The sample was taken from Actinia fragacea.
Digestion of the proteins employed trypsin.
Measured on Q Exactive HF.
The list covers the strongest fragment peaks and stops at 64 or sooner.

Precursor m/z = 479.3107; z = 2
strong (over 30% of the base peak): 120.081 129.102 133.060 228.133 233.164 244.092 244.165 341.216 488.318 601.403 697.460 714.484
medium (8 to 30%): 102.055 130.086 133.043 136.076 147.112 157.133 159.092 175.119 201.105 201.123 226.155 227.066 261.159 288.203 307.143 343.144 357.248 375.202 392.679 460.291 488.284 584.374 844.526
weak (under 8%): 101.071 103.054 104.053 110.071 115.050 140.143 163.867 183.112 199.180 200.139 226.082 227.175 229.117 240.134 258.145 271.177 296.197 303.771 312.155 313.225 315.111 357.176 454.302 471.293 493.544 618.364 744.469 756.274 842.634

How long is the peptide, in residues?
Residue count: 8.

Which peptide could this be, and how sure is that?
IFINILPK, very strong, 99%

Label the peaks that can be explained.
120.08 imm. F | 129.10 y1-H2O | 130.09 y1-NH3 | 147.11 y1 | 226.16 y2-H2O | 233.16 a2 | 244.17 y2 | 261.16 b2 | 341.22 internal INI | 357.25 y3 | 375.20 internal FIN | 454.30 internal INIL | 460.29 a4 | 488.28 b4 | 584.37 y5 | 697.46 y6 | 844.53 y7
Probably co-isolated: DQLLSILR/2 at m/z 479.29, with 175.12 y1 | 244.09 b2 | 288.20 y2 | 357.18 b3 | 488.32 y4 | 601.40 y5 | 714.48 y6